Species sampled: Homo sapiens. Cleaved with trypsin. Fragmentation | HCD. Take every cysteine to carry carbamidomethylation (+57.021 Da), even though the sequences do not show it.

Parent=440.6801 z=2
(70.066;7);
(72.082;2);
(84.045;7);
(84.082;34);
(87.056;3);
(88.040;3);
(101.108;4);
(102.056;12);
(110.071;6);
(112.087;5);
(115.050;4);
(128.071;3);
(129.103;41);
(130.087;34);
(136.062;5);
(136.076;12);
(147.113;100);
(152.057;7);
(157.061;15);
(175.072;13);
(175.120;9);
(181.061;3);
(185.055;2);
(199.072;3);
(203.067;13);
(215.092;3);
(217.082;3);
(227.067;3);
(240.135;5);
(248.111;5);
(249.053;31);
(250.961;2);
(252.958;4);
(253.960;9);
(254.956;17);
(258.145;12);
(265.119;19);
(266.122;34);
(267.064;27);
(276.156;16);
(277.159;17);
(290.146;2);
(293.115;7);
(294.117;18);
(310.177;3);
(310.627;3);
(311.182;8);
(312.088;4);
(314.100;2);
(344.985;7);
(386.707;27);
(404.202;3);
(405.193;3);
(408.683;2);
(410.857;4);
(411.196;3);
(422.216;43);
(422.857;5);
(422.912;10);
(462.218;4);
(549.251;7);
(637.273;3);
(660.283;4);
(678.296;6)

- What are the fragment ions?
  84.045 → immonium E-H2O
84.082 → immonium K-NH3
88.040 → immonium D
101.108 → immonium K
102.056 → immonium E
129.103 → y1-H2O
130.087 → y1-NH3
147.113 → y1
175.072 → a2
185.055 → b2-H2O
203.067 → b2
258.145 → y2-H2O
266.122 → y5-H2O++
276.156 → y2
314.100 → b3-H2O
405.193 → y3
462.218 → y4
549.251 → y5
660.283 → y6-H2O
678.296 → y6

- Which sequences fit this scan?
  * SDESGEEK | 0.99

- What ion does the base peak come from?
  What appears at m/z 147.113 is y1, namely the last residue (K), charge 1+.